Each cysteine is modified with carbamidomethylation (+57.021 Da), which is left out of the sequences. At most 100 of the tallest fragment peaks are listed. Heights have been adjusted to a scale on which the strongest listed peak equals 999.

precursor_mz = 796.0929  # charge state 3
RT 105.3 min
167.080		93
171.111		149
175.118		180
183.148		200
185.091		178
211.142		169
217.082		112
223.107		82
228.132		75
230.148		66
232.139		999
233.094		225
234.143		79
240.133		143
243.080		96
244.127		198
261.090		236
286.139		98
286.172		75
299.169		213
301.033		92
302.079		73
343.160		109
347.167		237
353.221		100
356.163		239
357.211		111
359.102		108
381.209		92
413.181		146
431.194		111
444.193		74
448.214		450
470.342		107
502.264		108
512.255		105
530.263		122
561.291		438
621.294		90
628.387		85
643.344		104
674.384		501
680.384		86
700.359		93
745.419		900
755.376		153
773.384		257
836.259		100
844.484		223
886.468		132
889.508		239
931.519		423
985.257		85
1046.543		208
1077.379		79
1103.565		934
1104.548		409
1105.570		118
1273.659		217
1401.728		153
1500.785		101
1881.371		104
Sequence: EMLGVTAAIVGAGLGDSVALLTDGR 99%
Mods: none; Calculated mass: 2385.2574 Da; Share of listed intensity explained: 69%; Backbone bonds with an ion: 17 of 24; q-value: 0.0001; Species: Nitrospira moscoviensis
Peak assignments:
232.139 y2
1103.565 y11
745.419 y7
674.384 y6
448.214 y4
931.519 y9
773.384 b8
356.163 b3-H2O
347.167 y3
261.090 b2
233.094 a2
844.484 y8
1273.659 y13
299.169 int(GAGL)
1046.543 y10
244.127 int(TAA)
175.118 y1
755.376 b8-H2O
1401.728 y15
171.111 int(LG)
413.181 b4-H2O
886.468 b9
530.263 b5
217.082 int(TD)
357.211 int(TAAI)
431.194 b4
343.160 int(GLGD)
502.264 a5
512.255 b5-H2O
1500.785 y16
286.139 int(LGD)
243.080 b2-H2O
228.132 int(VGA)

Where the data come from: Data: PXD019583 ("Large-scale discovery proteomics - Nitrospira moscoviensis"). Sampled organism(s): Nitrospira moscoviensis. Conditions of this sample: run type: fraction series; strain: M-1; genome: NZ_CP011801.1; material: cells; medium: NOB mineral salts medium with nitrite; setting: membrane bioreactor, steady state; extract: soluble protein fraction, high pH reversed-phase fractionated; fraction: high pH fraction 7. Peptides were generated by digestion with trypsin. Which instrument? Q Exactive.